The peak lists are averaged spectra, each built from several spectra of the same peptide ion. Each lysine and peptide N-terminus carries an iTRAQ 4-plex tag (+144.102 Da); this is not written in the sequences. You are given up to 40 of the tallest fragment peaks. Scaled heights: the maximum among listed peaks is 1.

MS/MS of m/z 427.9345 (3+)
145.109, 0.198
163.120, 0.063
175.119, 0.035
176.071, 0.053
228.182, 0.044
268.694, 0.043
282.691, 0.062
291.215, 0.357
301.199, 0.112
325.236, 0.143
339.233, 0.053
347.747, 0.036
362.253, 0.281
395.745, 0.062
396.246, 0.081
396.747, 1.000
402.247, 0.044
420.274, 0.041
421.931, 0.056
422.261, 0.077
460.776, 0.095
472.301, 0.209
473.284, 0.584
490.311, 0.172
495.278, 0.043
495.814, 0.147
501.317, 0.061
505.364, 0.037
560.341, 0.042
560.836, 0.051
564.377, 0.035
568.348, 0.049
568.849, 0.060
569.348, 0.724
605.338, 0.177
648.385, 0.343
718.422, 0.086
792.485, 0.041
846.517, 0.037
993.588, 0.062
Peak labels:
  291.215 y1 +K
  362.253 y2 +A
  490.311 y3 +Q
  605.338 y4 +D
  718.422 y5 +I
  495.814 y6(2+) +K
  564.377 b2 +FK
  282.691 b2(2+)
  339.233 b3(2+) +I
  792.485 b4 +D
  396.747 b4(2+)
  460.776 b5(2+) +Q
  472.301 y3-H2O
  473.284 y3-NH3
  421.931 prec-H2O(3+)
  422.261 prec-NH3(3+)
  501.317 internal KID
  145.109 whole tag
Rank 1: FKIDQAK, probability 99%
Modified residues: only the fixed ones
Calculated monoisotopic mass: 1280.7818 Da
Matched intensity: 63%
From protein: MATH and LRR domain-containing protein PFE0570w (PFE0570w, Q8I3Z1)
Location: 4796-4802
Organism: Plasmodium falciparum
Order not fixed by the main ion series: none

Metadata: The sample was sourced from Plasmodium falciparum. MS2 fragmentation method: HCD.